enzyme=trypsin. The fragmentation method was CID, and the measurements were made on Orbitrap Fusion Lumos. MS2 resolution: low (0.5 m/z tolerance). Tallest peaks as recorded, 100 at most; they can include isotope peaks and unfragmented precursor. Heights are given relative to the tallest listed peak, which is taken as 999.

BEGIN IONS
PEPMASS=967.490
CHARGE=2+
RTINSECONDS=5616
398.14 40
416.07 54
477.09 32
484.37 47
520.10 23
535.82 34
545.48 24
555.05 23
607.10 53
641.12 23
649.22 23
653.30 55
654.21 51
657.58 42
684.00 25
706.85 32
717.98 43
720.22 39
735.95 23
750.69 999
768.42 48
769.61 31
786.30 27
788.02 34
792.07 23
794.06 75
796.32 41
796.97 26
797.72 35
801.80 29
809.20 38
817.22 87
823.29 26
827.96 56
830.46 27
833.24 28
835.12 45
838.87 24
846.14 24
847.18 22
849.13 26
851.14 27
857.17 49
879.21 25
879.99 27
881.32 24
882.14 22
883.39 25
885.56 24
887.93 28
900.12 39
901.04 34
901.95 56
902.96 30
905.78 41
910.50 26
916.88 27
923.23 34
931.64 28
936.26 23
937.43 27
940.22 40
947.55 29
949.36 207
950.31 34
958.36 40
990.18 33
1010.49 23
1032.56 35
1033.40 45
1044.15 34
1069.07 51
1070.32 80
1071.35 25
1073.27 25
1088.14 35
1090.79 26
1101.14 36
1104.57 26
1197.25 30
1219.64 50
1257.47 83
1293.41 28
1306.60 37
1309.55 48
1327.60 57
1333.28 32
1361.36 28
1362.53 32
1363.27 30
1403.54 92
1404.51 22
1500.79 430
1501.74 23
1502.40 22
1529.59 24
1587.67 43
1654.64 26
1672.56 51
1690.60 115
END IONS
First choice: TGTSSPPSEQELLSYIPK
Match probability: 0.99
Elemental formula: C85H136N20O31
Calculated mass: 1932.9680 Da
Explained intensity: 40%
Bonds covered: 9 of 17
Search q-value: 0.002
Species: Mus musculus
Observed mass: 1932.965 Da
Order not shown by the fragments: T1-S4, E9-L12, Y15-I16, P17-K18
Fragment ions: y13²⁺ 750.69; y13 1500.79; b16 1690.60; y12 1403.54; b13 1327.60; b5-H2O 416.07; y5 607.10; y10 1219.64; b13-H2O 1309.55; y14 1587.67; y6 720.22; y11 1306.60; y13+i 1501.74; y4 520.10; y12+i 1404.51